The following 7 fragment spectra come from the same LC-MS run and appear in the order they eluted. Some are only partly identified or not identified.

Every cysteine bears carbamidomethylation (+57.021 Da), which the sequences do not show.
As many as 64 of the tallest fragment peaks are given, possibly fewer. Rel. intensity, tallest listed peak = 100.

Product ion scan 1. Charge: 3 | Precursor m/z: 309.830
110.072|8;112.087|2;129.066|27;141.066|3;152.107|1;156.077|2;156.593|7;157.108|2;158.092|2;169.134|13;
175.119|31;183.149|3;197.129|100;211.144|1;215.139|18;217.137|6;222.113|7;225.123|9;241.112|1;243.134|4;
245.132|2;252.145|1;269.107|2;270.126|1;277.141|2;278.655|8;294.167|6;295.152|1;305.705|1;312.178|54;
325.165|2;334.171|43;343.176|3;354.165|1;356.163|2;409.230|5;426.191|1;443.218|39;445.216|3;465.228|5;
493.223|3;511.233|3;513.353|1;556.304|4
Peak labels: 312.178 -> y2 | 443.218 -> y3 | 175.119 -> y1 | 215.139 -> a2 | 225.123 -> b2-H2O | 110.072 -> imm H | 278.655 -> y4^2+ | 222.113 -> y3^2+ | 156.593 -> y2^2+ | 217.137 -> int. LM-CO | 294.167 -> y2-H2O | 243.134 -> b2 | 556.304 -> y4 | 343.176 -> y5^2+ | 511.233 -> int. Q(+0.98)LMH | 269.107 -> int. MH | 112.087 -> imm R-NH3 | 158.092 -> y1-NH3 | 245.132 -> int. LM | 157.108 -> y1-H2O | 426.191 -> y3-NH3 | 295.152 -> y2-NH3 | 241.112 -> int. MH-CO | 354.165 -> b3-H2O
Hits: {"EIQ(+0.98)LMHR": "90%"}
Share of listed intensity explained: 51%
Taxon: Homo sapiens

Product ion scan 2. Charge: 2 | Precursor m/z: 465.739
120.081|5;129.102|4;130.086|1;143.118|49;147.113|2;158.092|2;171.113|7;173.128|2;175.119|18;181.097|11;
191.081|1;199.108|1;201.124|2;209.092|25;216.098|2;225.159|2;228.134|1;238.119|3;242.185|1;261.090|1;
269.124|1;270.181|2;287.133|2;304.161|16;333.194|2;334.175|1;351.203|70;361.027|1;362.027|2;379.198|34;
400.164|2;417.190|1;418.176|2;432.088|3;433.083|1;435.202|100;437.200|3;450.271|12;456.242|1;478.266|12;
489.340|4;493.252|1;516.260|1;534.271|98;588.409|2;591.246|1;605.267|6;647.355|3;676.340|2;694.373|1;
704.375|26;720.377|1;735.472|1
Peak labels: 435.202 -> y3 | 534.271 -> y4 | 143.118 -> int. GL-CO | 379.198 -> b4-H2O | 704.375 -> y6 | 209.092 -> b2-H2O | 175.119 -> y1 | 304.161 -> y2 | 478.266 -> b5-H2O | 171.113 -> int. GL | 647.355 -> y5 | 270.181 -> int. GLV | 418.176 -> y3-NH3 | 287.133 -> y2-NH3 | 158.092 -> y1-NH3 | 199.108 -> a2 | 261.090 -> int. ME | 516.260 -> y4-H2O | 417.190 -> y3-H2O
Hits: {"Q(+0.98)PGLVMER": "99%"}
Share of listed intensity explained: 72%
Taxon: Homo sapiens

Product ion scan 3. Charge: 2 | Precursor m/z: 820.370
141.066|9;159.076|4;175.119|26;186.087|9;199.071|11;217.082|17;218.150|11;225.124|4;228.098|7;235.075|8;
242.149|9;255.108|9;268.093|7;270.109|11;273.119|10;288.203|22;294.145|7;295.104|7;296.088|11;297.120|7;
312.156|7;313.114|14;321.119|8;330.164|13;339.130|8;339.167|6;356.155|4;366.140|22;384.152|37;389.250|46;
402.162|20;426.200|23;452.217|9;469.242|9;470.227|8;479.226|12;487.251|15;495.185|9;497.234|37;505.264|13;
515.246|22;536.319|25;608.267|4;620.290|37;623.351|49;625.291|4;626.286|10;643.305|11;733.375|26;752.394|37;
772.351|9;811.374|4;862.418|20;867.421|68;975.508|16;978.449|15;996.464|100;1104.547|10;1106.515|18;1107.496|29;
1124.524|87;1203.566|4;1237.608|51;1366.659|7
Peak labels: 996.464 -> y8 | 1124.524 -> y9 | 867.421 -> y7 | 1237.608 -> y10 | 623.351 -> y5 | 389.250 -> y3 | 497.234 -> b6-H2O | 752.394 -> y6 | 384.152 -> b5-H2O | 1107.496 -> y9-NH3 | 175.119 -> y1 | 536.319 -> y4 | 515.246 -> b6 | 288.203 -> y2 | 402.162 -> b5 | 1106.515 -> y9-H2O | 217.082 -> int. SE | 487.251 -> a6 | 978.449 -> y8-H2O | 330.164 -> int. SEL | 199.071 -> int. SE-H2O | 643.305 -> b7 | 273.119 -> b4 | 141.066 -> int. AS-H2O | 255.108 -> b4-H2O | 242.149 -> int. LQ | 772.351 -> b8 | 186.087 -> b3 | 1366.659 -> y11 | 312.156 -> int. SEL-H2O | 159.076 -> int. AS | 625.291 -> b7-H2O | 811.374 -> precursor-NH3^2+
Hits: {"GGASELQEDESFTLR with an M+1 precursor": "90%"}
Share of listed intensity explained: 71%
Taxon: Homo sapiens

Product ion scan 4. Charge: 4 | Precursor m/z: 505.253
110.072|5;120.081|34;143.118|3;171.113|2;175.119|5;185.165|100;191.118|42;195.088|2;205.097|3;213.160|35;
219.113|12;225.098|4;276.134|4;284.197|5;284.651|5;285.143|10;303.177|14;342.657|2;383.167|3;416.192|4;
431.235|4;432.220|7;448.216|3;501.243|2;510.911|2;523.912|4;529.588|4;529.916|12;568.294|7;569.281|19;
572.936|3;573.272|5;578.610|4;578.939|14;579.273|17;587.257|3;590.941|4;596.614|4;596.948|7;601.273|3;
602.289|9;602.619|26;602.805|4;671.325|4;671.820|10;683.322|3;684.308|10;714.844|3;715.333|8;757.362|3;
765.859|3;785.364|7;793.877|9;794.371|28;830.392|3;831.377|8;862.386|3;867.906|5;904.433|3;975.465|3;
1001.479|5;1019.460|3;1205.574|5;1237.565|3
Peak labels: 185.165 -> a2 | 191.118 -> int. AF-CO | 213.160 -> b2 | 120.081 -> imm F | 794.371 -> y14^2+ | 602.619 -> y16^3+ | 569.281 -> y4 | 579.273 -> y15^3+ iso1 | 303.177 -> y2 | 578.939 -> y15^3+ | 529.916 -> y14^3+ | 219.113 -> int. AF | 684.308 -> y5 | 671.820 -> y11^2+ | 285.143 -> y4^2+ | 715.333 -> y12^2+ | 831.377 -> y6 | 432.220 -> y3 | 785.364 -> y14-H2O^2+ | 1205.574 -> y10 | 175.119 -> y1 | 110.072 -> imm H | 284.197 -> b3 | 867.906 -> y15^2+ | 1001.479 -> y8 | 225.098 -> int. SH | 416.192 -> y6^2+ | 276.134 -> int. AFG | 765.859 -> y13^2+ | 143.118 -> int. VA-CO | 448.216 -> y11^3+ | 383.167 -> int. GTSH | 205.097 -> int. FG | 171.113 -> int. VA | 501.243 -> y8^2+ | 342.657 -> y5^2+ | 510.911 -> y13^3+ | 195.088 -> int. HG
Hits: {"LVAFGTSHGFGLFDHQ(+0.98)QR": "90%", "LVAFGTSHGFGLFDHQQ(+0.98)R": "5%"}
Same sequence; the site is what is uncertain.
Share of listed intensity explained: 82%
Taxon: Homo sapiens

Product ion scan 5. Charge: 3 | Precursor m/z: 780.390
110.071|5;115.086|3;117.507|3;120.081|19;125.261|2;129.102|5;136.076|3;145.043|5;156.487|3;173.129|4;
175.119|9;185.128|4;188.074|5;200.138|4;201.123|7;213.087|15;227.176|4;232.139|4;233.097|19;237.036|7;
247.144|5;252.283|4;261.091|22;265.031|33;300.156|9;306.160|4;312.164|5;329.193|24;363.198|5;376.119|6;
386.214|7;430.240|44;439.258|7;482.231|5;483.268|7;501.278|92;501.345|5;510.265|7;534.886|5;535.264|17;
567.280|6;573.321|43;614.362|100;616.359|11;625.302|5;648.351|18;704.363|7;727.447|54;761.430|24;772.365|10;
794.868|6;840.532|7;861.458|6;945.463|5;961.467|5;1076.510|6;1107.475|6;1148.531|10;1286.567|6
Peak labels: 614.362 -> y6 | 501.278 -> y5 | 727.447 -> y7 | 430.240 -> y4 | 329.193 -> y3 | 261.091 -> b2 | 233.097 -> a2 | 120.081 -> imm F | 648.351 -> y12^2+ | 213.087 -> int. PD | 175.119 -> y1 | 439.258 -> int. PDII | 483.268 -> y5-H2O | 840.532 -> y8 | 376.119 -> b3 | 312.164 -> y3-NH3 | 110.071 -> imm H | 232.139 -> y2 | 227.176 -> int. II | 185.128 -> int. AL
Hits: {"MEDQFAALHENPDIIIATPGR with an M+1 precursor": "90%"}
Share of listed intensity explained: 60%
Taxon: Homo sapiens

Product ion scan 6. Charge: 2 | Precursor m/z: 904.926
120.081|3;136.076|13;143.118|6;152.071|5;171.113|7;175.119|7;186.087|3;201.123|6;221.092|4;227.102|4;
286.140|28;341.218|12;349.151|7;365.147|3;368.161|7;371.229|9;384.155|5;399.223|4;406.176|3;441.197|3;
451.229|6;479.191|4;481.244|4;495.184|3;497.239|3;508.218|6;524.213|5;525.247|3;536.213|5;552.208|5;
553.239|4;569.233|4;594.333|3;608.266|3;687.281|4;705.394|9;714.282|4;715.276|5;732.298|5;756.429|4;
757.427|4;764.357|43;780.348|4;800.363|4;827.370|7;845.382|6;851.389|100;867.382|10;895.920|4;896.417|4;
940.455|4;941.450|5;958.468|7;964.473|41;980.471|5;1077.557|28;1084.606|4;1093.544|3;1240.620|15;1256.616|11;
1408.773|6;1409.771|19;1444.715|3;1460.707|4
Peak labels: 851.389 -> y7 | 764.357 -> y6 | 964.473 -> y8 | 1077.557 -> y9 | 1240.620 -> y10 | 136.076 -> imm Y | 175.119 -> y1 | 368.161 -> int. GFY | 958.468 -> b8 | 201.123 -> int. IS | 451.229 -> y3 | 715.276 -> b6-NH3 | 941.450 -> b8-NH3 | 896.417 -> precursor-NH3^2+ | 481.244 -> int. GFYL | 895.920 -> precursor-H2O^2+ | 186.087 -> int. GQ | 120.081 -> imm F | 1444.715 -> y12
Hits: {"(+42.01)-HGQGFYLISPSEFER": "90%"}
Share of listed intensity explained: 53%
Taxon: Homo sapiens
Further peaks fit a co-eluting peptide: GLDIPEVDLVIQSSPPK (2+), giving 171.113 -> b2 | 286.140 -> b3 | 341.218 -> y3 | 399.223 -> b4 | 756.429 -> y7 | 1408.773 -> y13

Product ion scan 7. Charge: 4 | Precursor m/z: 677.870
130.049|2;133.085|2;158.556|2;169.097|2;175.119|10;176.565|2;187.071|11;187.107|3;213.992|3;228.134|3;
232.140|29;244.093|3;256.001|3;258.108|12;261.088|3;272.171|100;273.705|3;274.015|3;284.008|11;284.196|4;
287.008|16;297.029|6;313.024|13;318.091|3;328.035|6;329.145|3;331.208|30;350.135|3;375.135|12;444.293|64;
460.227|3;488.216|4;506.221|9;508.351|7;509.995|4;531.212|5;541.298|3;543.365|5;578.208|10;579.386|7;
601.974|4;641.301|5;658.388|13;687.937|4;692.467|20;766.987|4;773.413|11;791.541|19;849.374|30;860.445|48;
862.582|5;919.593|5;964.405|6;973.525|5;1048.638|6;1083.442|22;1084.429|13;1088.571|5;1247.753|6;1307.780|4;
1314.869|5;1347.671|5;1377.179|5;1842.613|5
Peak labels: 444.293 -> y4 | 860.445 -> y8 | 331.208 -> y3 | 232.140 -> y2 | 692.467 -> b7 | 791.541 -> b8 | 658.388 -> y6 | 258.108 -> int. AGE | 773.413 -> y7 | 187.071 -> int. GE | 175.119 -> y1 | 508.351 -> b5 | 579.386 -> b6 | 1048.638 -> b11 | 1247.753 -> b14 | 543.365 -> y5 | 919.593 -> b10 | 973.525 -> y9 | 862.582 -> b9 | 1088.571 -> y10 | 284.196 -> int. ALV | 329.145 -> int. AGEA | 261.088 -> int. ME | 318.091 -> int. SDD | 228.134 -> int. VAG | 169.097 -> b2
Hits: {"APILLALVAGEAAGIMEN(+0.98)ISDDVIVGR": "55%", "APILLALVAGEAAGIMENISDDVIVGR with an M+1 precursor": "45%"}
A deamidated peptide is hard to tell from a heavier isotope of the unmodified one.
Taxon: Homo sapiens

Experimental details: Sample source (organism): Homo sapiens. The peptides come from proteins digested with trypsin. Fragmentation = HCD.